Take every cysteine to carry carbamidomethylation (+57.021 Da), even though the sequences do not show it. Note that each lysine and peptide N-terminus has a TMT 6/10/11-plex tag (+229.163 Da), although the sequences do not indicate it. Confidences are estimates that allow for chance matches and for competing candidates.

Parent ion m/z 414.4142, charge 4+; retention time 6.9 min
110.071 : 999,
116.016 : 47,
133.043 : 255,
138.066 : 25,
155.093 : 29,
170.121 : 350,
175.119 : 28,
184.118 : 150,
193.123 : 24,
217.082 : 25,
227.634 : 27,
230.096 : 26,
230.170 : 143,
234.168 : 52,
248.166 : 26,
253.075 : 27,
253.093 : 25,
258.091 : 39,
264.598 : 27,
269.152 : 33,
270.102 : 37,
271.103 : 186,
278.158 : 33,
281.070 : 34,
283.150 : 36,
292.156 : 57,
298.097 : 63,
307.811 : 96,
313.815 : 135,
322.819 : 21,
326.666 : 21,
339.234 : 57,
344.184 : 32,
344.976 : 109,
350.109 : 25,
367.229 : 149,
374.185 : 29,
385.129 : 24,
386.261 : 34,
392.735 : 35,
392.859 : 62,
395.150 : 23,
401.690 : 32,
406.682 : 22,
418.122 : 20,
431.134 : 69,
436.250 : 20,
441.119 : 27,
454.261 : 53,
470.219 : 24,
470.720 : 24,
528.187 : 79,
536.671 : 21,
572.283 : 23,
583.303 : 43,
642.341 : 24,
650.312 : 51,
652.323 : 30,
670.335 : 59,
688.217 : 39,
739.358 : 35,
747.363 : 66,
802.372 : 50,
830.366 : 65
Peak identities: 110.07 Imm-H, 133.04 Imm-C(cam), 184.12 b1^2, 217.08 internal SE, 227.63 b2^2, 230.10 internal CP-CO, 230.17 cleaved tag, 253.09 y2-H2O, 258.09 internal CP, 264.60 y4^2, 270.10 internal CH-CO, 271.10 y2, 283.15 b3-H2O^2, 292.16 b3^2, 298.10 internal CH, 326.67 b4-H2O^2, 339.23 a1, 367.23 b1, 385.13 internal SCH, 395.15 internal HCP, 406.68 b5-H2O^2, 418.12 internal CPC, 431.13 y3, 436.25 b2-H2O, 454.26 b2, 528.19 y4, 536.67 y8^2, 583.30 b3, 642.34 a4, 652.32 b4-H2O, 670.34 b4, 688.22 y5, 802.37 a5, 830.37 b5
Sequences that fit:
  HSESCHCPCHD (near certain)
Elemental formula: C61[13C]4H96N21[15N]O23S3
Mass error: -0.5 ppm
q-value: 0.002
Observed mass: 1653.628 Da
Order not shown by the fragments: H10-D11

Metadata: Sampled organism(s): Mus musculus. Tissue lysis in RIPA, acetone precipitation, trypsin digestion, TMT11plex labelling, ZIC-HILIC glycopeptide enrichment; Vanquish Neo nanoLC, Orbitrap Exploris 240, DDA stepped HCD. The sample: strain: C57BL/6N; sex: male and female mixed in TMT set. The proteins were cleaved with trypsin. Spectra from Orbitrap Exploris 240, fragmentation method HCD.